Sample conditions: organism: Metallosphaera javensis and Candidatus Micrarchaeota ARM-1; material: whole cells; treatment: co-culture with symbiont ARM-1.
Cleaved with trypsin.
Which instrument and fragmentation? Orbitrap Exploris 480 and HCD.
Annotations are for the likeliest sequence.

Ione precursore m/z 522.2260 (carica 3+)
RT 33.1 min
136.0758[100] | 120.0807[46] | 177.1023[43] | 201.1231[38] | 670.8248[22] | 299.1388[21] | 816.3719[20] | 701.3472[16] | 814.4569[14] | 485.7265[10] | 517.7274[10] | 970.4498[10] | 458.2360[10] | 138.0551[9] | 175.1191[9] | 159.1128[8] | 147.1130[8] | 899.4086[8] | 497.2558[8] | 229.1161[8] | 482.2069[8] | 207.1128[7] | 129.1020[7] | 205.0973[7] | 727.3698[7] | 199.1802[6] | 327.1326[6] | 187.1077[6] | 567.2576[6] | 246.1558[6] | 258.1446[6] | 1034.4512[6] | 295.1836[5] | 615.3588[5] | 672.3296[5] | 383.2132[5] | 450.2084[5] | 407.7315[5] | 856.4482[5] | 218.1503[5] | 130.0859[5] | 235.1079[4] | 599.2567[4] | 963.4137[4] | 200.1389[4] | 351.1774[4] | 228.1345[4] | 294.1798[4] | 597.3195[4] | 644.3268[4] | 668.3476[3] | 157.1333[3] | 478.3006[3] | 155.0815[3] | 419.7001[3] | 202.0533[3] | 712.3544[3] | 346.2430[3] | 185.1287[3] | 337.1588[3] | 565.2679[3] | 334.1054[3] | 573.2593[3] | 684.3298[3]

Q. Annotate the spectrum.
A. [(175.1191, "y1"), (246.1558, "y2"), (383.2132, "y3"), (497.2558, "y4"), (644.3268, "y5"), (701.3472, "y6"), (351.1774, "y6++"), (816.3719, "y7"), (963.4137, "y8"), (482.2069, "y8++"), (1034.4512, "y9"), (517.7274, "y9++"), (599.2567, "y10++"), (205.0973, "b2"), (684.3298, "y6-NH3"), (899.4086, "y8-CH4SO"), (450.2084, "y8-CH4SO++"), (970.4498, "y9-CH4SO"), (485.7265, "y9-CH4SO++"), (567.2576, "y10-CH4SO++"), (177.1023, "a2"), (207.1128, "YA-CO internal"), (235.1079, "YA internal"), (299.1388, "YY-CO internal"), (327.1326, "YY internal"), (334.1054, "AM[Oxidation]D internal"), (120.0807, "Imm-F"), (136.0758, "Imm-Y")]

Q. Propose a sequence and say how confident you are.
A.
#1 GFYYAM[Oxidation]DGFNHAR (99%)

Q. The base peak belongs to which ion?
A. The annotation at m/z 136.0758 is Imm-Y, which stands for the immonium ion of tyrosine.

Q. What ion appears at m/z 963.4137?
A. m/z 963.4137 represents y8, namely the last 8 residues (MDGFNHAR), charge 1+.

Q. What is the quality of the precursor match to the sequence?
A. The deviation from the calculated m/z of 522.2261 is -0.2 ppm.